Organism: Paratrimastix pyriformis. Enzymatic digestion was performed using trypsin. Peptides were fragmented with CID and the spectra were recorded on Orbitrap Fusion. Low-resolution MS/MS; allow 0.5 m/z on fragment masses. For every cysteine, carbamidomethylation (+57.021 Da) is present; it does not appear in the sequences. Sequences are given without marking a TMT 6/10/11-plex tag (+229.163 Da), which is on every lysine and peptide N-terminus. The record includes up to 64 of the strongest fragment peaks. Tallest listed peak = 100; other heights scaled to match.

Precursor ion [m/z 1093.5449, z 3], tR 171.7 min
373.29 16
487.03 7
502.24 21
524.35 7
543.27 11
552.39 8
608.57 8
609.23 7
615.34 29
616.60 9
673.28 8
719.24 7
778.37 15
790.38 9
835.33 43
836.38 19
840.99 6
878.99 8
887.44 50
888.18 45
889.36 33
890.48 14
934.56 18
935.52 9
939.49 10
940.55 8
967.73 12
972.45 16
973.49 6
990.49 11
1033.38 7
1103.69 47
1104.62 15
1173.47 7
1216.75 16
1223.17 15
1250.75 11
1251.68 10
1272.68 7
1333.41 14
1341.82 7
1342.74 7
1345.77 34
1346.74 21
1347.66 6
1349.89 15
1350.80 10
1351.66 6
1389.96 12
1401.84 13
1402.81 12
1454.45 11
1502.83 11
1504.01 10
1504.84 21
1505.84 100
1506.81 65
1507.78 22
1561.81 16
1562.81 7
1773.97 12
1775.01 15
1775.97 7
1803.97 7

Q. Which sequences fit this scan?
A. {"EACEAVTILECPPMVVCGVVGYIETPR": "99%"}

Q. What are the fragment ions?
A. y3+ = 373.29, y4+ = 502.24, b8++ = 552.39, y5+ = 615.34, b4+ = 719.24, y6+ = 778.37, b5+ or y14++ = 790.38, y7+ = 835.33, y7+ isotope = 836.38, y16++ = 887.44, y8+ = 934.56, y8+ isotope = 935.52, y17++ = 967.73, b7-H2O+ = 972.45, b7-H2O+ isotope = 973.49, b7+ = 990.49, y9+ = 1033.38, b8+ = 1103.69, b8+ isotope = 1104.62, b19++ = 1173.47, b9+ = 1216.75, y11+ = 1250.75, y11+ isotope = 1251.68, b10+ = 1345.77, b10+ isotope = 1346.74, y12+ = 1349.89, y12+ isotope = 1350.80, b11+ = 1505.84, b11+ isotope = 1506.81, y14-H2O+ = 1561.81, y16+ = 1773.97, y16+ isotope = 1775.01

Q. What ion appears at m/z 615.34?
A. The peak at m/z 615.34 belongs to y5+, i.e. the last 5 residues (IETPR), charge 1+.

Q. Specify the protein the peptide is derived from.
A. 60S ribosomal protein L3 (PAPYR_9099, A0ABQ8UBZ4), residues 69 to 95.